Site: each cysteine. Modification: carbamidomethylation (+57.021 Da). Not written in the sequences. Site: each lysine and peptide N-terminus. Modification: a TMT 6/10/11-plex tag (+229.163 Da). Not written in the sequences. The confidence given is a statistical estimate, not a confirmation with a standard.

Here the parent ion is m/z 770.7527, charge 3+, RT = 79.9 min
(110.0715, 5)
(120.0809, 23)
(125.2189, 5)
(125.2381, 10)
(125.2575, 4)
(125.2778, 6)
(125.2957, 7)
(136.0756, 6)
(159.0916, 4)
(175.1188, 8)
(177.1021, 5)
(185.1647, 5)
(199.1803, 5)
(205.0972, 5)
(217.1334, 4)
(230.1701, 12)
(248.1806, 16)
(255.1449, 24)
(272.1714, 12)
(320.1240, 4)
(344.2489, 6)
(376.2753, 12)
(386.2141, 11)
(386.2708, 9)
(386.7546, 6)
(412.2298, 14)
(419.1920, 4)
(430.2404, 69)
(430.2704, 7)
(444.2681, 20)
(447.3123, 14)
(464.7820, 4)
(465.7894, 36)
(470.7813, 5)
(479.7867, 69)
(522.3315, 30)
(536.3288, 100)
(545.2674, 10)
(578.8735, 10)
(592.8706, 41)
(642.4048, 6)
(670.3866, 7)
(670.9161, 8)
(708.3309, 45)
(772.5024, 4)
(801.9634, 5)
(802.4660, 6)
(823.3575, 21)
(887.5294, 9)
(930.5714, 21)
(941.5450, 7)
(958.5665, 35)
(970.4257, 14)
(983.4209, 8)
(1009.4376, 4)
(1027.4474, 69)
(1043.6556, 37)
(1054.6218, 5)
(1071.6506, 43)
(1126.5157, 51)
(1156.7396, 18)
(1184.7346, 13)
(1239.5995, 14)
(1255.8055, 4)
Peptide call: RPFGISALIVGFDYDGTPR, firm
PTMs: only the fixed ones; Molecular formula: C104[13C]4H165N26[15N]O29; Matched intensity: 80%; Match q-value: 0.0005; Protein match: Proteasome subunit alpha type (PSMA8, A0A8C5BXM3); Organism: Gadus morhua; Observed mass: 2309.236 Da; Residues the ladder does not order: P2-S6, G16-T17
Peak assignments: 536.3288 b8^2, 479.7867 b7^2, 430.2404 y4, 1027.4474 y9, 1126.5157 y10, 708.3309 y6, 1071.6506 b8, 592.8706 b9^2, 1043.6556 a8, 958.5665 b7, 255.1449 y2-17, 120.0809 imm. F, 930.5714 a7, 823.3575 y7, 444.2681 b6^2, 1156.7396 a9, 1239.5995 y11, 412.2298 y4-18, 970.4257 y8, 1184.7346 b9, 272.1714 y2, 230.1701 intact tag, 545.2674 y5, 887.5294 b6, 386.2708 b1, 175.1188 y1, 670.9161 b11^2, 941.5450 b7-17, 670.3866 b4-17, 642.4048 b10^2, 136.0756 imm. Y, 802.4660 b13^2 M+1, 1054.6218 b8-17, 177.1021 FG-28 internal, 801.9634 b13^2, 470.7813 b7-18^2, 205.0972 FG internal, 1009.4376 y9-18, 419.1920 VGFD internal, 320.1240 GFD internal

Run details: Species: Gadus morhua. Juvenile male Atlantic cod were injected with the Ppar agonists WY-14,643 or GW501516 at low and high dose, or with solvent control. Liver proteomics with TMT 10-plex labelling was used to study effects on lipid metabolism. Liver lysed in urea, trypsin digested, TMT 10-plex labelled, high-pH reversed-phase fractionated into 8 fractions, 2-hour nano-LC gradient, Q Exactive HF. The sample: material: liver. Cleaved with trypsin. Fragmentation used: HCD.